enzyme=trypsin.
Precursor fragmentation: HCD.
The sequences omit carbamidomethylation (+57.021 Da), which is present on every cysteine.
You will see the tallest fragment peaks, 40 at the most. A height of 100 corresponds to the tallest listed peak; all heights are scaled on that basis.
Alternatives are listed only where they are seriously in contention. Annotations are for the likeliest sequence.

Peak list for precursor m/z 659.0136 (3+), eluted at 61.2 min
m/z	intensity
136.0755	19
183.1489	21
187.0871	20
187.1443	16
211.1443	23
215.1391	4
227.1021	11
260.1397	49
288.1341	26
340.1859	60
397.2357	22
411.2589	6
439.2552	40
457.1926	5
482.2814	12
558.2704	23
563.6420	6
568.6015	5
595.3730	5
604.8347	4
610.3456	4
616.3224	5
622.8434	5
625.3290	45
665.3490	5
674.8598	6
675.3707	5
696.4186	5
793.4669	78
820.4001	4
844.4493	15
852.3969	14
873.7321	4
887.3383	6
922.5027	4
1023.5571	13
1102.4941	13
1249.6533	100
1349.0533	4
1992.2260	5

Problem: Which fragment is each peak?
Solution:
482.2814,y4+
595.3730,y5+
696.4186,y6+
793.4669,y7+
397.2357,y7++
922.5027,y8+
1023.5571,y9+
1249.6533,y11+
625.3290,y11++
674.8598,y12++
844.4493,y15++
288.1341,b2+
616.3224,y11-H2O++
260.1397,a2+
183.1489,int. PL-CO
187.1443,int. TL-CO
211.1443,int. PL
215.1391,int. TL
227.1021,int. PE
340.1859,int. PLE
439.2552,int. PLEV
457.1926,int. PETE
665.3490,int. PLEVPE

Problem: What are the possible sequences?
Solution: TWPLEVPETEPTLGHLR, probability 99%

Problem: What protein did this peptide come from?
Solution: F-box only protein 7 (FBXO7, Q9Y3I1), residues 11 to 27.